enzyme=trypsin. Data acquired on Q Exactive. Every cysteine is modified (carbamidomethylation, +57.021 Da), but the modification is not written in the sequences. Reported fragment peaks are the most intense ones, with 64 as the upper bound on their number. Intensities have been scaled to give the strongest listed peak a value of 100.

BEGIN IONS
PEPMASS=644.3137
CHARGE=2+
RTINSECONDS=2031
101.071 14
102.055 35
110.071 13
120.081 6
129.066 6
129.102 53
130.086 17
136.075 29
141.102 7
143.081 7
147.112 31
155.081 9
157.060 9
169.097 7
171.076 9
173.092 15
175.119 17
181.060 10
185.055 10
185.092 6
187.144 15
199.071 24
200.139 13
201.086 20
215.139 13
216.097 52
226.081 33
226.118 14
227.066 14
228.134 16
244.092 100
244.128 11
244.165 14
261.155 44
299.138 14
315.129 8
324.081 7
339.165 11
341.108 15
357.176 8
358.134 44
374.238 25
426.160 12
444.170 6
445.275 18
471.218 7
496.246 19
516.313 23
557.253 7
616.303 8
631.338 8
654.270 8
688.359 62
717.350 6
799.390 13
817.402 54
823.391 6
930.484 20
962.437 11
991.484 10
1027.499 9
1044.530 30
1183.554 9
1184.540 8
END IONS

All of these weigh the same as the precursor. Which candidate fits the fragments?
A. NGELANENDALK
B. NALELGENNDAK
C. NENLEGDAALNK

Answer: C, NENLEGDAALNK. Series b and y, matched ions: 1 for A, 1 for B and 13 for C.

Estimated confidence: confident, 99%
Peak labels: 102.06: imm(E), 129.10: y1-18, 130.09: y1-17, 143.08: int AA, 147.11: y1, 200.14: int NL-28, 216.10: a2, 226.08: b2-18, 227.07: b2-17, 228.13: int NL, 244.09: b2, 244.13: y2-17, 261.16: y2, 315.13: int GDAA, 339.17: int ENL-18, 341.11: b3-17, 357.18: int ENL, 358.13: b3, 374.24: y3, 445.28: y4, 471.22: b4, 516.31: y5, 631.34: y6, 688.36: y7, 799.39: y8-18, 817.40: y8, 930.48: y9, 1027.50: y10-17, 1044.53: y10